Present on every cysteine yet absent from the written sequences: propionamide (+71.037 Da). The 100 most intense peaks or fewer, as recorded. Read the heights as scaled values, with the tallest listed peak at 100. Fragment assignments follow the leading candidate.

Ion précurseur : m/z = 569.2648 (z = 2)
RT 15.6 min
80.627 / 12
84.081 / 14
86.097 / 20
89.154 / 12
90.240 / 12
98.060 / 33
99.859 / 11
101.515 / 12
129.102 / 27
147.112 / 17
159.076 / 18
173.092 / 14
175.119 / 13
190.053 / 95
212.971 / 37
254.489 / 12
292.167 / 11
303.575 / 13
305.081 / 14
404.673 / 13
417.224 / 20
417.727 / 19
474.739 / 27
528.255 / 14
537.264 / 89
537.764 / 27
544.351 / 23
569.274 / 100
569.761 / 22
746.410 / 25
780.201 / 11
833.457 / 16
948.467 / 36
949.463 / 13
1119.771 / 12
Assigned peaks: 84.081 is imm(K-NH3), 86.097 is imm(L/I), 129.102 is y1-H2O, 147.112 is y1, 190.053 is b1, 305.081 is b2, 417.224 is y7^2+, 417.727 is y7^2+ isotope, 474.739 is y8^2+, 537.264 is precursor-CH4SO^2+, 537.764 is precursor-CH4SO^2+ isotope, 544.351 is y4, 746.410 is y6, 833.457 is y7, 948.467 is y8, 949.463 is y8 isotope
First choice: [+42.0106]-M[+15.9949]DSSDIQRK (99%)
PTMs: acetylation on the N-terminus and oxidation on M1
Monoisotopic mass: 1136.5132 Da
Bond coverage: 5 of 8
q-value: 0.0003
Protein match: Kynurenine 3-monooxygenase (KMO, A0A3Q1M294)
Residues: 1-9
Observed mass: 1136.515 Da

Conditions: The sample under study is from Bos taurus. Enzymatic digestion was performed using trypsin. Note that the instrument was Q Exactive HF.